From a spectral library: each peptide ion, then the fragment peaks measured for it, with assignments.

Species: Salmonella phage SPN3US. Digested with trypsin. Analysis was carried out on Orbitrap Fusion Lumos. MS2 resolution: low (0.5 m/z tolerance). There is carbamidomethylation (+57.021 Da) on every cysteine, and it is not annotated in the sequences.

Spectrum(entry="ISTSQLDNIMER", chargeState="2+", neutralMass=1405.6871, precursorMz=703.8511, peak_list=[(120.2, 8), (129.1, 11), (136.1, 11), (143.1, 7), (147.2, 9), (155.1, 8), (161.1, 8), (169.2, 26), (171.1, 15), (173.1, 22, "a2"), (175.1, 29, "y1"), (183.1, 16, "b2-H2O"), (187.1, 7), (189.2, 13), (197.2, 18), (199.2, 7), (201.2, 28, "b2"), (216.2, 14), (242.2, 9), (251.2, 10), (258.2, 9), (266.3, 6), (279.1, 9), (284.2, 26, "b3-H2O"), (299.3, 12), (304.2, 16, "y2"), (317.2, 9), (329.2, 7), (342.3, 8), (343.3, 15), (371.2, 11, "b4-H2O"), (386.2, 8), (404.1, 7), (435.2, 36, "y3"), (459.2, 10), (485.3, 10), (489.3, 6, "a5"), (499.3, 9, "b5-H2O"), (500.7, 19), (517.3, 8, "b5"), (548.3, 17, "y4"), (585.5, 8), (586.4, 9), (594.8, 16), (595.5, 7), (614.3, 7), (662.3, 47, "y5"), (663.3, 7, "y5 M+1"), (671.5, 7), (695.1, 8, "precursor-H2O^2"), (742.4, 9), (756.4, 7), (777.4, 88, "y6"), (778.4, 7, "y6 M+1"), (841.5, 11), (890.5, 100, "y7"), (891.6, 8, "y7 M+1"), (956.5, 9), (1001.4, 12, "y8-NH3"), (1018.5, 39, "y8"), (1103.5, 20, "b10"), (1105.5, 46, "y9"), (1206.6, 20, "y10"), (1293.6, 17, "y11")])
Reliability: 99%